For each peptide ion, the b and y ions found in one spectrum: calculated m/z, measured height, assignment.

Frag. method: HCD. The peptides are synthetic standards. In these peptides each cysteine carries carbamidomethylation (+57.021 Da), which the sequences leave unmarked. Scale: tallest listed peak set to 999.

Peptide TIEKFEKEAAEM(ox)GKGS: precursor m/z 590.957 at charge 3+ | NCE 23
106.050 31 y1
163.071 98 y2
215.139 444 b2
248.115 14 y5++
291.166 25 y3
312.637 24 y6++
344.182 96 b3
348.188 79 y4
383.674 42 y8++
438.745 35 b7++
448.195 36 y9++
472.277 37 b4
495.223 112 y5
503.266 198 b8++
512.242 59 y10++
538.785 211 b9++
574.303 128 b10++
576.764 82 y11++
619.345 38 b5
624.266 168 y6
638.825 84 b11++
650.298 335 y12++
695.303 172 y7
712.342 59 b12++
714.345 290 y13++
740.853 70 b13++
748.388 51 b6
766.340 149 y8
778.867 999 y14++
804.901 202 b14++
833.411 18 b15++
835.409 21 y15++
876.483 67 b7
895.383 54 y9

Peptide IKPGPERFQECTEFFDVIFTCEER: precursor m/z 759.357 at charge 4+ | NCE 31
175.119 130 y1
242.186 118 b2
297.121 26 y4++
304.162 91 y2
347.645 40 y5++
421.179 124 y6++
433.204 62 y3
477.721 28 y7++
593.235 306 y4
661.309 42 b16+++
694.282 555 y5
722.356 43 b12++
786.877 308 b13++
841.351 999 y6
860.412 255 b14++
933.946 40 b15++
954.435 277 y7
991.459 612 b16++
1040.994 230 b17++
1053.503 49 y8
1097.536 47 b18++
1168.530 46 y9

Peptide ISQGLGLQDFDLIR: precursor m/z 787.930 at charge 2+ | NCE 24
175.119 173 y1
201.123 54 b2
288.203 80 y2
329.182 52 b3
386.203 324 b4
401.287 104 y3
453.738 10 y7++
499.287 221 b5
510.280 8 y8++
516.314 98 y4
538.790 12 y9++
556.309 87 b6
595.332 29 y10++
623.843 54 y11++
663.382 136 y5
669.393 89 b7
687.872 522 y12++
731.388 270 y13++
778.409 299 y6
797.452 49 b8
906.468 460 y7
912.479 27 b9
1019.552 204 y8
1059.547 38 b10
1076.573 999 y9
1174.574 22 b11
1189.658 146 y10
1246.679 384 y11
1287.658 19 b12
1374.738 30 y12
1400.742 19 b13
1461.770 19 y13

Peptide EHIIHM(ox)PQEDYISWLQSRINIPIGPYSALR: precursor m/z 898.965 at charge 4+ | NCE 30
175.119 67 y1
267.109 268 b2
315.672 20 b5++
353.698 104 y6++
380.193 196 b3
382.208 62 y7++
389.189 49 b6++
437.716 20 b7++
446.272 57 y4
487.277 458 y9++
493.277 47 b4
501.745 68 b8++
566.266 105 b9++
609.336 57 y5
623.780 434 b10++
630.336 73 b5
705.311 416 b11++
706.388 126 y6
735.433 38 y13++
760.700 29 b18+++
761.853 176 b12++
763.410 505 y7
777.371 204 b6
778.949 126 y14++
798.395 30 b19+++
805.369 79 b13++
836.409 77 b20+++
842.978 450 y15++
876.494 129 y8
939.496 80 y24+++
954.951 26 b15++
973.547 622 y9
992.560 302 y17++
1002.483 26 b8
1036.076 999 y18++
1092.618 298 y19++
1140.547 29 b18++
1174.150 99 y20++
1231.663 118 y21++
1246.552 59 b10
1254.110 99 b20++
1296.184 61 y22++
1310.652 93 b21++
1408.740 82 y24++
1522.699 31 b12

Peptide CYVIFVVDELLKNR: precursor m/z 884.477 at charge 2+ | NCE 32
175.119 66 y1
289.162 75 y2
324.101 839 b2
417.257 105 y3
423.170 999 b3
530.341 83 y4
536.254 164 b4
643.425 108 y5
673.396 82 y11++
683.322 89 b5
772.468 194 y6
782.391 53 b6
887.495 220 y7
986.563 500 y8
1085.631 449 y9
1232.700 794 y10
1345.784 377 y11
1444.852 138 y12